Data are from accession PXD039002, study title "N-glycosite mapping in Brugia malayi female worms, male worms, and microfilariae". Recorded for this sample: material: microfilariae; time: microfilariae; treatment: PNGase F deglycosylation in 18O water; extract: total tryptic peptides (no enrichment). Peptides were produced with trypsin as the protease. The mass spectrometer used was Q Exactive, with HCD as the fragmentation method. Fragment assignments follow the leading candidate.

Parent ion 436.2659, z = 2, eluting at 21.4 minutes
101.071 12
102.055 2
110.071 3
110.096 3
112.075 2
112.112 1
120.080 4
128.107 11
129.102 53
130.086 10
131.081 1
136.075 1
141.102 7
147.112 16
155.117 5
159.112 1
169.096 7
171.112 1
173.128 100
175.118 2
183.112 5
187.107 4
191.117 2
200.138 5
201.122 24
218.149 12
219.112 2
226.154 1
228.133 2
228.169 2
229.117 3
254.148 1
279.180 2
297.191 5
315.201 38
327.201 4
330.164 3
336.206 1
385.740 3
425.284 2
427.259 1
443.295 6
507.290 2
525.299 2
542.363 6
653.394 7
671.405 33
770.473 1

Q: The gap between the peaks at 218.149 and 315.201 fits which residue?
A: Between the peaks lies a gap of 97.052, matching proline (P), for which the residue mass is 97.053.

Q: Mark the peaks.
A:
y1 147.112
y2 218.149
y3 315.201
y4 443.295
y5 542.363
y6 671.405
y6(2+) 336.206
y7 770.473
y7(2+) 385.740
b2 201.122
b3 330.164
y1-H2O 129.102
y1-NH3 130.086
y2-H2O 200.138
y3-H2O 297.191
y4-H2O 425.284
y6-H2O 653.394
y6-H2O(2+) 327.201
b2-H2O 183.112
a2 173.128
prec-H2O(2+) 427.259
int PA-CO 141.102
int PA 169.096
int KP 226.154
int VK 228.169
int VE 229.117
immonium E 102.055

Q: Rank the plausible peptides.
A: TVEVKPAK
Confidence: 99%
Close rivals: none in contention

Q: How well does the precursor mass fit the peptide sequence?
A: theoretical_mz=436.2660; error=-0.3 ppm.

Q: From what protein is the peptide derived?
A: BMA-SQD-1 (bma-sqd-1, A0A0K0JQX1), residues 107 to 114.